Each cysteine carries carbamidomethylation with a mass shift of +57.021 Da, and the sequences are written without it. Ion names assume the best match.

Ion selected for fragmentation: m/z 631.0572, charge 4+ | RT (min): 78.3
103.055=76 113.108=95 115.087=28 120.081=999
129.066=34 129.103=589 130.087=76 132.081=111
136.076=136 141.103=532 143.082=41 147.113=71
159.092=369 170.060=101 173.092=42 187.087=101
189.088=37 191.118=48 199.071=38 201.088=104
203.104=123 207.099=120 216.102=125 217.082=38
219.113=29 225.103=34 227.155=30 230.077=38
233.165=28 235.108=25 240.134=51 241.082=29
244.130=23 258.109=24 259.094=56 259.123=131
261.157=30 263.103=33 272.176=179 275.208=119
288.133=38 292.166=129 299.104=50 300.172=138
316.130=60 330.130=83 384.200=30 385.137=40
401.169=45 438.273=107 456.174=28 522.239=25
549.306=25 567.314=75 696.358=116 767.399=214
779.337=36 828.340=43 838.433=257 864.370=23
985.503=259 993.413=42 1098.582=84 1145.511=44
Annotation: 147.113 = y1 +K, 275.208 = y2 +K, 438.273 = y3 +Y, 567.314 = y4 +E, 696.358 = y5 +E, 767.399 = y6 +A, 384.200 = y6^2, 838.433 = y7 +A, 985.503 = y8 +F, 1098.582 = y9 +L, 300.172 = b2 +IW, 1145.511 = b10, 129.103 = y1-18, 130.087 = y1-17, 549.306 = y4-18, 272.176 = a2, 115.087 = int AA-28, 129.066 = int GA, 143.082 = int AA, 173.092 = int AE-28, 189.088 = int ES-28, 191.118 = int FA-28, 199.071 = int ES-18, 201.088 = int AE, 217.082 = int ES, 219.113 = int FA, 235.108 = int DF-28, 241.082 = int EE-18, 244.130 = int KD, 258.109 = int EGA, 259.094 = int EE, 263.103 = int DF, 288.133 = int WE-28, 292.166 = int YK, 316.130 = int WE, 330.130 = int AEE, 401.169 = int AAEE, 522.239 = int KDFM, 120.081 = F immonium, 136.076 = Y immonium, 159.092 = W immonium
Top candidate: IWESEGAEKDFMLFAAEEYKK
Posterior probability: 99%
Monoisotopic mass: 2520.1883 Da | Error: +4.5 ppm | Matched intensity: 71% | Cleavages seen: 11 of 20 | Protein match: Maltodextrin-binding protein (HMPREF9195_02129, A0AA87NKD9) | Position in protein: 42-62 | Precursor neutral mass: 2520.200 Da

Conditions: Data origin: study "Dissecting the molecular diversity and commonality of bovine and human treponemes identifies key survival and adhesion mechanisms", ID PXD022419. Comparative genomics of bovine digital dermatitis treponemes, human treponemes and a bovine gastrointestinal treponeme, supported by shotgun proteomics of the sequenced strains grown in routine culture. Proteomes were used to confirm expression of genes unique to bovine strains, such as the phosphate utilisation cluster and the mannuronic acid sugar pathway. Sample details: material: cell pellet. The protease here was trypsin. Note that the instrument was Q Exactive.